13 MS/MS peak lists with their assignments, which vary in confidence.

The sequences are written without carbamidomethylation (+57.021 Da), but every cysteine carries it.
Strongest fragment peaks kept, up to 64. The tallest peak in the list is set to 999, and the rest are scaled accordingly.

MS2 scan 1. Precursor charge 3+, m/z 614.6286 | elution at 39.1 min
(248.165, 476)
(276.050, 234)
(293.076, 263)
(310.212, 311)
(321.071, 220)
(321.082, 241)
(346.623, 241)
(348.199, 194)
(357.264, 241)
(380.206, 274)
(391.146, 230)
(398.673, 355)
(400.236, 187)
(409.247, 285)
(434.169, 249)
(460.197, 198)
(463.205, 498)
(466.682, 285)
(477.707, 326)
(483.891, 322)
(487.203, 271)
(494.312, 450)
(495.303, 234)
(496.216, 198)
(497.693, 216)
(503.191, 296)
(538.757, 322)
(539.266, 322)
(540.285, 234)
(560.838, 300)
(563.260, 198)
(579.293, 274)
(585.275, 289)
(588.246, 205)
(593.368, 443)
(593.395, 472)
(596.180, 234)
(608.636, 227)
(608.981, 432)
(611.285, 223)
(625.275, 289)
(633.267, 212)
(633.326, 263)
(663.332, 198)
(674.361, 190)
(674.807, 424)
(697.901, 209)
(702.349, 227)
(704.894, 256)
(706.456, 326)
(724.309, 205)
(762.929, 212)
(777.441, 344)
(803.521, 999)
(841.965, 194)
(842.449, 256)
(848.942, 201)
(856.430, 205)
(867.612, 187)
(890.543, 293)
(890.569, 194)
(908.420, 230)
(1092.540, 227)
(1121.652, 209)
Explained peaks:
248.165 y2
593.368 y5
706.456 y6
803.521 y7
890.543 y8
704.894 y12++
321.071 b2
625.275 b10++
674.807 b11++
293.076 a2
608.636 precursor-H2O+++
ID: CCICKTESPIVFVTK
Match probability: 0.90
Not ruled out: -
Elemental formula: C79H132N20O24S3
Explained intensity: 23%

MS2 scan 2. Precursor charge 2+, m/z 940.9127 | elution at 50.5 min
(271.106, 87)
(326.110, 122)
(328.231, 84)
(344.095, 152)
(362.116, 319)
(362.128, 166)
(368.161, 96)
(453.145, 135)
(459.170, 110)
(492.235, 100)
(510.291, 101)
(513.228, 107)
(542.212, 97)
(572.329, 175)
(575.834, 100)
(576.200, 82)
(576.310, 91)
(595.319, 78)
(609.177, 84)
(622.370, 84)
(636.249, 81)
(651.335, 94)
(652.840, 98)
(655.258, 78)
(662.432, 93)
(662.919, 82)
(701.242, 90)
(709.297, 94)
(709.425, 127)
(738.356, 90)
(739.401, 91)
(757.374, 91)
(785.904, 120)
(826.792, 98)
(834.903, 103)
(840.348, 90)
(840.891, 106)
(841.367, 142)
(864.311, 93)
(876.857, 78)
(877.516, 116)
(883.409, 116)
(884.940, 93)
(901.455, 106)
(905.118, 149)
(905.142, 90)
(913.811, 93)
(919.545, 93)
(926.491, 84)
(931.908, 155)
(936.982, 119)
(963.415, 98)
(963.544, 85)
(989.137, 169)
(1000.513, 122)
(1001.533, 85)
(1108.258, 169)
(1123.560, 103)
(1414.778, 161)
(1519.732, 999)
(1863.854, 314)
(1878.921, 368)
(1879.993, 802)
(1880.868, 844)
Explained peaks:
595.319 y5
1000.513 y8
1519.732 y12
362.116 b3
459.170 b4
492.235 y8-NH3++
701.242 b6-NH3
864.311 b7-NH3
931.908 precursor-H2O++
ID: NSCPVCYEYLFDSVK
Match probability: 0.90
Not ruled out: -
Elemental formula: C83H121N19O27S2
Explained intensity: 21%

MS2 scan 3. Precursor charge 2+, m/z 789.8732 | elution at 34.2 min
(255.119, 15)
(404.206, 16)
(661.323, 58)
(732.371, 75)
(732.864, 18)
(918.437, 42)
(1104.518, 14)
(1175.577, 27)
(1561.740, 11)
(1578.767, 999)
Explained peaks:
661.323 y5
732.371 b6
918.437 b8
1104.518 b9
ID: DRPLYSADWACPK
Match probability: 0.90
Not ruled out: -
Elemental formula: C70H103N19O21S
Explained intensity: 15%

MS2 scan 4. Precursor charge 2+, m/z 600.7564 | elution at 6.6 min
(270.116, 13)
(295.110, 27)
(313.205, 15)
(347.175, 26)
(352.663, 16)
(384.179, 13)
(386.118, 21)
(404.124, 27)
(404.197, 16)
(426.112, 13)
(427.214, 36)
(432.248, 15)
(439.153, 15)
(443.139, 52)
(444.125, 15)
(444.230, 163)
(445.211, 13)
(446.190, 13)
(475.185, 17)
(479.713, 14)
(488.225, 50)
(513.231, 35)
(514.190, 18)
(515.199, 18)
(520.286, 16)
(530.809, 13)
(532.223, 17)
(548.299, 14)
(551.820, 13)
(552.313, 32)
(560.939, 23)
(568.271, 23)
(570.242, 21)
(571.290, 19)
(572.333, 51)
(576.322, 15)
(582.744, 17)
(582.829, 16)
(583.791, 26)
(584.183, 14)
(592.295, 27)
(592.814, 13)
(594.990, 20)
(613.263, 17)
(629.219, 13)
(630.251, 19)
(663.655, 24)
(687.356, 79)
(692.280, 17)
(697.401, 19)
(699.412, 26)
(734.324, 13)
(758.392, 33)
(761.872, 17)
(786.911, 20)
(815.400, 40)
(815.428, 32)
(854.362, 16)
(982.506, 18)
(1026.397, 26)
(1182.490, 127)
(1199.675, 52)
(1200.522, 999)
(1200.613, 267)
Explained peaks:
347.175 y3
444.230 y4
572.333 y5
687.356 y6
758.392 y7
815.400 y8
488.225 y9++
386.118 b3
443.139 b4
629.219 b6
854.362 b8
1026.397 b10
479.713 y9-NH3++
426.112 b4-NH3
1200.522 precursor
ID: [Gln->pyro-Glu]-QNCGADKPGDR
Match probability: 0.90
Not ruled out: -
Elemental formula: C46H73N17O19S
Explained intensity: 55%

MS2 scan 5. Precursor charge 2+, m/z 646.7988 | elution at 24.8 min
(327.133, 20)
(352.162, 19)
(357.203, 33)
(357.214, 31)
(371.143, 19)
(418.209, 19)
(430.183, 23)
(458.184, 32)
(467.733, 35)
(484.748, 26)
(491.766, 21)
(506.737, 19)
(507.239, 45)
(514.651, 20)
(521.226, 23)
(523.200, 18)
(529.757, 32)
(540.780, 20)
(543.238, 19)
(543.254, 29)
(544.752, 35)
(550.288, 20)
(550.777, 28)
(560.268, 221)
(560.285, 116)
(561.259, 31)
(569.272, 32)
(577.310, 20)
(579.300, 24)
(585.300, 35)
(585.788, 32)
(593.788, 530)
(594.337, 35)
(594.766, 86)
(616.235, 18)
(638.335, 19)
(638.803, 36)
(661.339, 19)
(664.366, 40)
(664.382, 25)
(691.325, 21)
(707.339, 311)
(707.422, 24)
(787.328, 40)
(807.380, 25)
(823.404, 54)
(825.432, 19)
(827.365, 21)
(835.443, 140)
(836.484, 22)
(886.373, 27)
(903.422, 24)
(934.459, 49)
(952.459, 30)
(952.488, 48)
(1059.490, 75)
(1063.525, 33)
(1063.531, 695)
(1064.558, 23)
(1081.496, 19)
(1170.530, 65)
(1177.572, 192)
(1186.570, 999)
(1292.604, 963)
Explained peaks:
560.268 y4
707.339 y5
835.443 y6
1063.525 y8
1177.572 y9
327.133 b3
458.184 b4
543.238 y4-NH3
1292.604 precursor
ID: DNPMKFPCQR
Match probability: 0.90
Not ruled out: -
Elemental formula: C54H85N17O16S2
Explained intensity: 33%
From protein: Complement C3 (C3, Q2UVX4)

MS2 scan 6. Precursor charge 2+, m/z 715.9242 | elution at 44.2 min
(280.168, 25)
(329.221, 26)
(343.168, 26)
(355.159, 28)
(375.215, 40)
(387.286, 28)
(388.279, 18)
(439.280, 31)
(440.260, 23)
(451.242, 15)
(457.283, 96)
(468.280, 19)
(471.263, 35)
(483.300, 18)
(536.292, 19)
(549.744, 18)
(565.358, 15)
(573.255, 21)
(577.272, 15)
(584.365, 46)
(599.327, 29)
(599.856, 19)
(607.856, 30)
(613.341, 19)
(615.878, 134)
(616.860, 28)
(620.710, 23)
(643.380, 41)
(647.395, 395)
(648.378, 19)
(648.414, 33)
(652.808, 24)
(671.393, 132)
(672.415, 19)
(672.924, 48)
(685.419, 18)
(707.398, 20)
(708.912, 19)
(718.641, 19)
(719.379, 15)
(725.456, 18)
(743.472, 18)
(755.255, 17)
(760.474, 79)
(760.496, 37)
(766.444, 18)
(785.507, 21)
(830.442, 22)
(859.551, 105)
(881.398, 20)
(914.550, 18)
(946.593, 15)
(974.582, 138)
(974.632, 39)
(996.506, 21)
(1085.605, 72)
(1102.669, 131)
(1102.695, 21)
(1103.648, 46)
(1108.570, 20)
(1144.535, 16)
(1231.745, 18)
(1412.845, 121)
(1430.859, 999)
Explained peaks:
647.395 y5
859.551 y7
974.582 y8
615.878 y10++
672.415 y11++
329.221 b3
457.283 b4
1085.605 y9-NH3
440.260 b4-NH3
1430.859 precursor
343.168 internal-QDV
471.263 internal-KQDV
ID: SLKQDVLPYLVR
Match probability: 0.99
Not ruled out: -
Elemental formula: C66H111N17O18
Explained intensity: 56%

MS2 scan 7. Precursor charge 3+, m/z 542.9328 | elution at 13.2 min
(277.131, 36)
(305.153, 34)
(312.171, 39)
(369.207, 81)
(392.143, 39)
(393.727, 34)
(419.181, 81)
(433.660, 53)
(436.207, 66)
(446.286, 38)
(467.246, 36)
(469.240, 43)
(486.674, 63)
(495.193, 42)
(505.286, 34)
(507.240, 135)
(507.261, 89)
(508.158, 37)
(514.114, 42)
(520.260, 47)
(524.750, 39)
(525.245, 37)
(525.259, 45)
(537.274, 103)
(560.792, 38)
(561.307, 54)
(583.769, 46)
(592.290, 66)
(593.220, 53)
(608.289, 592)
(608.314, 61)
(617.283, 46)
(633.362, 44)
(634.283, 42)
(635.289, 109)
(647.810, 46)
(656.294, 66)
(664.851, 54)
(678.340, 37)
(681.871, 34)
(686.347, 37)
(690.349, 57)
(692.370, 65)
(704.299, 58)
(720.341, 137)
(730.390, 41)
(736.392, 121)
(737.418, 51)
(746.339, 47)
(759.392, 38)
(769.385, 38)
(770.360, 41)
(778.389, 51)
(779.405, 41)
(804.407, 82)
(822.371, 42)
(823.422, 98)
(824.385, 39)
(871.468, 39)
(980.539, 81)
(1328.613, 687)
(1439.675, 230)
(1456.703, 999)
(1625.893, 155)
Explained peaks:
436.207 y3
507.240 y4
608.289 y5
736.392 y6
823.422 y7
469.240 y8++
1328.613 y11
1456.703 y12
778.389 y13++
446.286 b4
561.307 b5
690.349 b6
804.407 b7
560.792 b10++
419.181 y3-NH3
524.750 y9-H2O++
525.245 y9-NH3++
656.294 y11-NH3++
1439.675 y12-NH3
720.341 y12-NH3++
769.385 y13-H2O++
537.274 precursor-NH3+++
ID: AVKFDENSKTACTR
Match probability: 0.99
Not ruled out: -
Elemental formula: C67H111N21O24S
Explained intensity: 64%

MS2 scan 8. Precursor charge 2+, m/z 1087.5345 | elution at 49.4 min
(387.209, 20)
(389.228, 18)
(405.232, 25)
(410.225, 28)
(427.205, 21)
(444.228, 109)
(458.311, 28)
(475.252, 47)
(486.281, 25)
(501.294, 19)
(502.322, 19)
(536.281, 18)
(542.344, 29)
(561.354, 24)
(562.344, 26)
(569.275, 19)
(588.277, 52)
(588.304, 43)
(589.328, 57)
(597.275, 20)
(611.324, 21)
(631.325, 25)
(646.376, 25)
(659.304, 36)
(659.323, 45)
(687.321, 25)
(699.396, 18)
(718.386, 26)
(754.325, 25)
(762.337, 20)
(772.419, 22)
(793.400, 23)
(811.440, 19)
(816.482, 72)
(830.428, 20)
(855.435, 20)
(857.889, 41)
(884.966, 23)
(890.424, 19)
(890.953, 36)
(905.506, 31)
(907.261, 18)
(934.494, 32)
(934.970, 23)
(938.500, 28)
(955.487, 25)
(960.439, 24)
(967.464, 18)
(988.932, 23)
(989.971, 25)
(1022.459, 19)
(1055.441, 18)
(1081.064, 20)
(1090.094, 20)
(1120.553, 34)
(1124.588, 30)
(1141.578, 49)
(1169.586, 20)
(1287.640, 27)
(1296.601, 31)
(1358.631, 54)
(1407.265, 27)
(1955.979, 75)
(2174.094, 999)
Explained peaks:
444.228 y4
588.277 y6
659.304 y7
1141.578 y12
1358.631 y14
1955.979 y21
589.328 b6
816.482 b9
1120.553 b12
427.205 y4-NH3
699.396 b8-H2O
2174.094 precursor
ID: FALSGIGAVGCSPNALAGSPDGR
Match probability: 0.90
Not ruled out: -
Elemental formula: C92H148N28O31S
Explained intensity: 55%

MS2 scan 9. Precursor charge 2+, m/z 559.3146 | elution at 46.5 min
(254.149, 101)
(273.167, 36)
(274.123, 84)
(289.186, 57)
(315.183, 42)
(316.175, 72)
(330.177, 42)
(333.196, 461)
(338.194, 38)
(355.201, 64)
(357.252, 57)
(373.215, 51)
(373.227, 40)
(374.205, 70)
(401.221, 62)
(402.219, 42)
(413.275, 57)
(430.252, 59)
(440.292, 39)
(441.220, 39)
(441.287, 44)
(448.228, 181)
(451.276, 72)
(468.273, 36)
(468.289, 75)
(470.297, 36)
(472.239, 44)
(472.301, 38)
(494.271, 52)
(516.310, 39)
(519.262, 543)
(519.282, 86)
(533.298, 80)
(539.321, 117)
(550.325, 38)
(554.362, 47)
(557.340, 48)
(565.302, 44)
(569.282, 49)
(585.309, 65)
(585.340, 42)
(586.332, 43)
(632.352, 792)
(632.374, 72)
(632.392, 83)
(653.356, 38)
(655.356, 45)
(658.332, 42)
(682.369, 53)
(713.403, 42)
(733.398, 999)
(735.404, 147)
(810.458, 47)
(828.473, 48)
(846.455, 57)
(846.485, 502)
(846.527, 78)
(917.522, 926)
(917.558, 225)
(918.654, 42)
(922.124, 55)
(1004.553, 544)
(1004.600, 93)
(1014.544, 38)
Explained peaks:
333.196 y2
448.228 y3
519.262 y4
632.352 y5
733.398 y6
846.485 y7
917.522 y8
1004.553 y9
316.175 y2-NH3
828.473 y7-H2O
494.271 y9-NH3++
254.149 b3-H2O
468.289 b5-H2O
550.325 precursor-H2O++
373.215 internal-SAIT
ID: LSAITIADWK
Match probability: 0.99
Not ruled out: -
Elemental formula: C52H84N12O15
Explained intensity: 65%

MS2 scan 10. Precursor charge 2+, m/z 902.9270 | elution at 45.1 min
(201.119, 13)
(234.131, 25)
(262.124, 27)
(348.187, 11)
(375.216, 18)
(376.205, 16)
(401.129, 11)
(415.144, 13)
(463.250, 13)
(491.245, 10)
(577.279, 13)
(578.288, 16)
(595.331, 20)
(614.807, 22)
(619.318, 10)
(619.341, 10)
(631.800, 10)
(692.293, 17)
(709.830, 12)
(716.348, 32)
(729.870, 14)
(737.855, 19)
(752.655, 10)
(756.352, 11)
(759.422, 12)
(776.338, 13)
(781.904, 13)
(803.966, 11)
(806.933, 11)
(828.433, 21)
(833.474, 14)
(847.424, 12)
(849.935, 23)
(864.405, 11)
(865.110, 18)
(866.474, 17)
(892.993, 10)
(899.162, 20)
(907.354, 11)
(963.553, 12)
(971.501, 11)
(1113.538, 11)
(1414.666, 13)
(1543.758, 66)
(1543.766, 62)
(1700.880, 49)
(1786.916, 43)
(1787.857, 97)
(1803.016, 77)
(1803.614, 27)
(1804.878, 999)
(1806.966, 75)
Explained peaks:
348.187 y3
619.318 y5
614.807 y10++
1543.758 y13
262.124 b2
692.293 b6
ID: NFISDDTFFVRDSNK
Match probability: 0.90
Not ruled out: -
Elemental formula: C80H117N21O27
Explained intensity: 7%
From protein: Acetyl-coenzyme A carboxylase carboxyl transferase subunit beta, chloroplastic (accD, P56765)

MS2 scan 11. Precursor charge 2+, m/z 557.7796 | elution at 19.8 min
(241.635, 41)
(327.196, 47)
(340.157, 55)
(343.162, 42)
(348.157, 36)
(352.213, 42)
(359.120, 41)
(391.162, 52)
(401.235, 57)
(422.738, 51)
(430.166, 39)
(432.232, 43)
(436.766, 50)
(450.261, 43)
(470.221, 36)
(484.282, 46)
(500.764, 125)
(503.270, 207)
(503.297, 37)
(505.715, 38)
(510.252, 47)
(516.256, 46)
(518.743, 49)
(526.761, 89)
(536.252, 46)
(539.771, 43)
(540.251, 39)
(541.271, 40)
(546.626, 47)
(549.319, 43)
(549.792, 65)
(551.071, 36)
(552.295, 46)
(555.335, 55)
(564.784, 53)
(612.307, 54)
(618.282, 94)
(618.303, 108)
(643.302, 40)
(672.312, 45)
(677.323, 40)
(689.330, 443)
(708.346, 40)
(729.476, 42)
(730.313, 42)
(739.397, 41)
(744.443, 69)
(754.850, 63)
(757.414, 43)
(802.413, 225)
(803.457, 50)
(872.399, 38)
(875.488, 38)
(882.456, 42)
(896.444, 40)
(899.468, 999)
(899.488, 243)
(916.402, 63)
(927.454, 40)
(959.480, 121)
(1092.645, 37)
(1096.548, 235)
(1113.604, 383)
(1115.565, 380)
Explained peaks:
503.270 y5
689.330 y7
802.413 y8
899.468 y9
500.764 y10++
612.307 b6
ID: NTPLADAEGAR
Match probability: 0.99
Not ruled out: -
Elemental formula: C45H75N15O18
Explained intensity: 34%
From protein: Serine/threonine-protein kinase VIK (VIK, Q9XI87)

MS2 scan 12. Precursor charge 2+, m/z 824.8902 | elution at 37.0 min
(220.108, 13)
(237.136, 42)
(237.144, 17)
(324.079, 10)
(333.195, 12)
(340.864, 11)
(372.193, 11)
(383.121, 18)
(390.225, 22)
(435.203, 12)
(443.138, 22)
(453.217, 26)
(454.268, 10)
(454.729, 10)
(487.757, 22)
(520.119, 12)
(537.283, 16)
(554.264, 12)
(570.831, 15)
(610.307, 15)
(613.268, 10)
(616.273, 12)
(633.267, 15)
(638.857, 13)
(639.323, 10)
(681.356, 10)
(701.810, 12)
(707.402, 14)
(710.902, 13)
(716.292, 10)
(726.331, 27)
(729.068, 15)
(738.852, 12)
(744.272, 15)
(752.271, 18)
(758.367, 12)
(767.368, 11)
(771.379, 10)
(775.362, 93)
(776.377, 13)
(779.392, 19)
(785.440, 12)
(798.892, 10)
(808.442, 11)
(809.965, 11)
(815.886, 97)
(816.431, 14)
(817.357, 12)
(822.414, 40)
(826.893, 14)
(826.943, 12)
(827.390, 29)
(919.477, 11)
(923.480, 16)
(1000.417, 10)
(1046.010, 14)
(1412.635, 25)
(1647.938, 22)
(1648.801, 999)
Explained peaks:
333.195 y3
537.283 y5
822.414 y8
775.362 y14++
237.136 b2
453.217 b4
726.331 b6
827.390 b7
435.203 b4-H2O
815.886 precursor-H2O++
ID: VHSECLTGDIFGSAR
Match probability: 0.90
Not ruled out: -
Elemental formula: C69H109N21O24S
Explained intensity: 19%

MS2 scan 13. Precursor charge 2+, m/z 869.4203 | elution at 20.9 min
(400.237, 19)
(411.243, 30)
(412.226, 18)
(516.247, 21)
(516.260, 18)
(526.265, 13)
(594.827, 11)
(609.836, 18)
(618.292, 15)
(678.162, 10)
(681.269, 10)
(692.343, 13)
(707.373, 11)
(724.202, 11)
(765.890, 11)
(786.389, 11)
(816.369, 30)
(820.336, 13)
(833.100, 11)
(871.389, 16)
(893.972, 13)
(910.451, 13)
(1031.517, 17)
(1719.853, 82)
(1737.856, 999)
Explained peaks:
516.247 y4
1031.517 y9
516.260 y9++
412.226 b4-H2O
526.265 b5-H2O
ID: EATKNYTIEATPEDR
Match probability: 0.60
Not ruled out: -

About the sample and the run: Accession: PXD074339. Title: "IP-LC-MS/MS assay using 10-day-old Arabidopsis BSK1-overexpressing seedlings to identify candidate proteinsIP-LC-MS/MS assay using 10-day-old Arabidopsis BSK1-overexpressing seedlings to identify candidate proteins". Sample: Arabidopsis thaliana. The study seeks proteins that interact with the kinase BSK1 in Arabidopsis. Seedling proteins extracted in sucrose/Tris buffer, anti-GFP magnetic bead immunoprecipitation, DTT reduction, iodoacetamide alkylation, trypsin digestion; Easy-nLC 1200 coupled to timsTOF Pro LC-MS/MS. The sample: material: seedlings; time: 10 days; extract: anti-GFP immunoprecipitation. Digest: trypsin. Mass spectrometer: timsTOF Pro. Fragmentation method: CID.